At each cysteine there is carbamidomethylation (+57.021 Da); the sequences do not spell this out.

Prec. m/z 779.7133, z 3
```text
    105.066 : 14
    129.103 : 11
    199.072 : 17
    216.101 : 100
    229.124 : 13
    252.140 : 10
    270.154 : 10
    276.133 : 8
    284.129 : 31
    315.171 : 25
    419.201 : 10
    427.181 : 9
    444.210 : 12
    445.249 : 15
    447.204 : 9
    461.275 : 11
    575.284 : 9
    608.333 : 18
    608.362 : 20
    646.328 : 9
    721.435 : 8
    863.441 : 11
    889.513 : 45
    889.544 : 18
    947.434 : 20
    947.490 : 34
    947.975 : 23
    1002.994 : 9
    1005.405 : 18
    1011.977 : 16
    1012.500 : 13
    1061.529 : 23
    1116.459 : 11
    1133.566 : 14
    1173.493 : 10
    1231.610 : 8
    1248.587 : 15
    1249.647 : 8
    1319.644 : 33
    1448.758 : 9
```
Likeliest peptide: SQVEPADYKADEDPALFQSVK
Probability: 0.99
Alternative assignments: none
PTMs: none | Monoisotopic mass: 2336.1172 Da | Precursor mass error: +0.4 ppm | Species: Homo sapiens
Annotated peaks: y1-18 (129.10); b2-17 (199.07); b2 (216.10); FQ internal (276.13); b3 (315.17); b4-17 (427.18); b4 (444.21); y4 (461.28); PADYK internal (575.28); y5 (608.33); y6 (721.44); y8 (889.51); y18-18^2 (1002.99); y18^2 (1011.98); y19^2 (1061.53); y10 (1133.57); y11 (1248.59); y12 (1319.64)

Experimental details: Sample species: Homo sapiens. Sample conditions: strain: 585A1 induced pluripotent stem cell line; material: cells. Proteolysis: trypsin. Acquired on TripleTOF 5600.